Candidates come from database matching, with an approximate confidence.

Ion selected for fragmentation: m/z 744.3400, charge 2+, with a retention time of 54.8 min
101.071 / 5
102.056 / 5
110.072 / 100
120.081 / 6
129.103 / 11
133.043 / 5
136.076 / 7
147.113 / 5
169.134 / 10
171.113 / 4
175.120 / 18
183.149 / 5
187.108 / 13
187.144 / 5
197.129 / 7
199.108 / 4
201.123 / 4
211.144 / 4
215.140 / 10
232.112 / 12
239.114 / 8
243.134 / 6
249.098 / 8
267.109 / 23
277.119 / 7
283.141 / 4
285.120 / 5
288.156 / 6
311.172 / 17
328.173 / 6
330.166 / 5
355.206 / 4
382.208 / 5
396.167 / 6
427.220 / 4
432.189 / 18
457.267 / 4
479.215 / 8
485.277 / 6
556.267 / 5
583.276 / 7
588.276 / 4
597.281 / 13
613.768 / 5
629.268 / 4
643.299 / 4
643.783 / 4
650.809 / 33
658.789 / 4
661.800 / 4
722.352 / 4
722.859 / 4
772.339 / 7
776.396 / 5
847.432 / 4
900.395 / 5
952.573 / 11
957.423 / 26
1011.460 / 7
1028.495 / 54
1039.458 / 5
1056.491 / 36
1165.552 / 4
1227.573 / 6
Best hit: RGNPMSEQGVHEF
Posterior probability: 0.99
Other contenders: none in contention
Mods: none; Chemical formula: C62H94N20O21S; Calculated monoisotopic mass: 1486.6623 Da; Mass error: +2.1 ppm; Share of listed intensity explained: 49%
Fragment ions: imm. H 110.072, a10 1028.495, b10 1056.491, b9 957.423, y3 432.189, b11^2 597.281, b9^2 479.215, y2-H2O 277.119, b7 772.339, imm. F 120.081, b3 328.173, b5 556.267, b8 900.395, imm. E 102.056, b10-NH3 1039.458, imm. Q 101.071, b12^2 661.800, y5 588.276, b6 643.299, y11-NH3^2 629.268

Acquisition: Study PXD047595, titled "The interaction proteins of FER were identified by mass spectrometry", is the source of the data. The sample was sourced from Arabidopsis thaliana. Digestion protease: trypsin. The measurements used Q Exactive Plus as the mass spectrometer and HCD for fragmentation.